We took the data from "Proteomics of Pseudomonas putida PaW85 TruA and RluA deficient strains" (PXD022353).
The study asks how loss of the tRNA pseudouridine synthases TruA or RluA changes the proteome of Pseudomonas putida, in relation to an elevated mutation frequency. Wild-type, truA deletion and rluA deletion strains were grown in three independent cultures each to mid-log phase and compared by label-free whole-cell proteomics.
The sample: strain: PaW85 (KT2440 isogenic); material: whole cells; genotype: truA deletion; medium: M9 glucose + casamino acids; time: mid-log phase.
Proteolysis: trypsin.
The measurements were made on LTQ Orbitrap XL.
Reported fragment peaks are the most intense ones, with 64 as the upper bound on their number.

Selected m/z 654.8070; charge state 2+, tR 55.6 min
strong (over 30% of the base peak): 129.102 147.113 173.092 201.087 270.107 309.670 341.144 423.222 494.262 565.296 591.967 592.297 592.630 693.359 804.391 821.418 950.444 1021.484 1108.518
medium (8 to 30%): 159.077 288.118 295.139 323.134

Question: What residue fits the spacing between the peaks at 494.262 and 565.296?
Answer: Gap: 71.034 | Match: alanine (A) | Residue mass: 71.037

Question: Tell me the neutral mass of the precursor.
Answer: 1307.599 Da, found by subtracting 1.00728 from the m/z and multiplying the difference by 2.

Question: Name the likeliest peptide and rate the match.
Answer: EASAEQQAAFEK [near certain, 99%]

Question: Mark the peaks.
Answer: y1 at 147.113, y3 at 423.222, y4 at 494.262, y5 at 565.296, y6 at 693.359, y7 at 821.418, y8 at 950.444, y9 at 1021.484, y10 at 1108.518, b2 at 201.087, b3 at 288.118, y1-18 at 129.102, y7-17 at 804.391, b3-18 at 270.107, b4-18 at 341.144, a2 at 173.092, internal AS at 159.077

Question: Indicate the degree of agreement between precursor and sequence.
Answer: Expected m/z 654.8070; deviation +0.1 ppm.

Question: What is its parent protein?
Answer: SMc04008-like domain-containing protein (PP_4633, Q88E35), residues 82 to 93.

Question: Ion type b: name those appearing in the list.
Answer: b2 and b3.